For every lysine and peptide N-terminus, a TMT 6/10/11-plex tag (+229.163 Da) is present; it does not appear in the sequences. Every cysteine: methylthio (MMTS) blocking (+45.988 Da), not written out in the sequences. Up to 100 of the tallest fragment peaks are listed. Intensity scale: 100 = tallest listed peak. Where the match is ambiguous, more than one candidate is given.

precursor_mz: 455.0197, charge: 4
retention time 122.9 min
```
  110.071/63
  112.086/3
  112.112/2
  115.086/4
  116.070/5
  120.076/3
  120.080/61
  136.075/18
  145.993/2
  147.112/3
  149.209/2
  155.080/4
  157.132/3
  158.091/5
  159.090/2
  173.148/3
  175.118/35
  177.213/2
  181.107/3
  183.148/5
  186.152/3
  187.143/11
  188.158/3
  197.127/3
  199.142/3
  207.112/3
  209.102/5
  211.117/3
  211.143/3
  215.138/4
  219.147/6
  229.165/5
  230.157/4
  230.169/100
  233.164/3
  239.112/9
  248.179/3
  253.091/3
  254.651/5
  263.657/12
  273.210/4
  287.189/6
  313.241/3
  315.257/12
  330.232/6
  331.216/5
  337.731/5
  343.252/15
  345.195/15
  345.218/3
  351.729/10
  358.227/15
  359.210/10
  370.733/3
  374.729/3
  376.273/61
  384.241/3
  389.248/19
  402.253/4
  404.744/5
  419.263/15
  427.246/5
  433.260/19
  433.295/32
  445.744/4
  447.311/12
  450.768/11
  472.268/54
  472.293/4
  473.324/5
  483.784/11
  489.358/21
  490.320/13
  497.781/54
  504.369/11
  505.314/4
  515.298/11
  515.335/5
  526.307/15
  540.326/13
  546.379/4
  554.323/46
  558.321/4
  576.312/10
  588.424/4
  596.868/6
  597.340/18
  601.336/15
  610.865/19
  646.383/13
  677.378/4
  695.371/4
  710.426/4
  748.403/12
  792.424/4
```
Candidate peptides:
1. DKYELLAHTIR 99%
Formula: C77[13C]8H139N19[15N]2O22 | Theoretical neutral mass: 1816.0613 Da | Matched intensity: 43% | Cleavages seen: 9 of 10 | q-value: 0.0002
Peak labels: 230.169 -> cleaved tag, 110.071 -> imm H, 497.781 -> b4++, 554.323 -> b5++, 175.118 -> y1+, 610.865 -> b6++, 389.248 -> y3+, 433.260 -> b3++, 136.075 -> imm Y, 597.340 -> y5+, 526.307 -> y4+, 345.195 -> b1+, 646.383 -> b7++, 263.657 -> y4++, 351.729 -> b2++, 158.091 -> y1-NH3+, 254.651 -> y4-H2O++, 710.426 -> y6+, 112.086 -> imm R-NH3

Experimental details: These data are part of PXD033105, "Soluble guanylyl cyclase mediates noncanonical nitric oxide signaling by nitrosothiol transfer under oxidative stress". Organisms in this study: Mus musculus and Rattus norvegicus. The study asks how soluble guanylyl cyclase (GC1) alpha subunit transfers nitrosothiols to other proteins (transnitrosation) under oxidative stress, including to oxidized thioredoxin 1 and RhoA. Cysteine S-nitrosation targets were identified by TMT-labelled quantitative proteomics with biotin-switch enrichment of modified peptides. Peptides were produced with trypsin as the protease. Recorded on Q Exactive HF.